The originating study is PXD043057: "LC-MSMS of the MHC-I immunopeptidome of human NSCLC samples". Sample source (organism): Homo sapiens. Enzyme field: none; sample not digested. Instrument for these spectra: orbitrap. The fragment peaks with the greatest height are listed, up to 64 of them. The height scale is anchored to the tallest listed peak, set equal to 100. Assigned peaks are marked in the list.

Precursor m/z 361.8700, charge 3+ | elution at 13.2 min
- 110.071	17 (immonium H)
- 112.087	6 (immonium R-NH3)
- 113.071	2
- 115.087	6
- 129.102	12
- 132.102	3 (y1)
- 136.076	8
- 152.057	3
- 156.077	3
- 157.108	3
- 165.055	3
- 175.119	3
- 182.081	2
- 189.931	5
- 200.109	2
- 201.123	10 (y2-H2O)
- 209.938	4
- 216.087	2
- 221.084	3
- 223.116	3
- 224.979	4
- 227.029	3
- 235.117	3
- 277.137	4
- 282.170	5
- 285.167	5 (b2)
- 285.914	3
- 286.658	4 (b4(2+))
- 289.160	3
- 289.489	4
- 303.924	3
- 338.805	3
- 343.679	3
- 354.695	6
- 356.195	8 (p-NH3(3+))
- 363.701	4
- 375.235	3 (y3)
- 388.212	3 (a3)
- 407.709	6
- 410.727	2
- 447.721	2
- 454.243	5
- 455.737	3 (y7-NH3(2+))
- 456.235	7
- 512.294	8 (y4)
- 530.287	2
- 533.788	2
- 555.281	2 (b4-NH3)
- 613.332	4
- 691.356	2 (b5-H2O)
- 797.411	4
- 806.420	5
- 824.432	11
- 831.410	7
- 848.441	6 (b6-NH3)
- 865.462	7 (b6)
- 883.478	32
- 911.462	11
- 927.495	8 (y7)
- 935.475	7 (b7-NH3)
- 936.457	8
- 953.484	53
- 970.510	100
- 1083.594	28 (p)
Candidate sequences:
* RQMRHRSL	0.99
Precursor mass error: +0.2 ppm | Bonds covered: 6 of 7 | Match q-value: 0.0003 | From protein: Large ribosomal subunit protein uL11 (RPL12, P30050) | Location: 114-121 | Measured neutral mass: 1082.588 Da | Order not shown by the fragments: M3-R4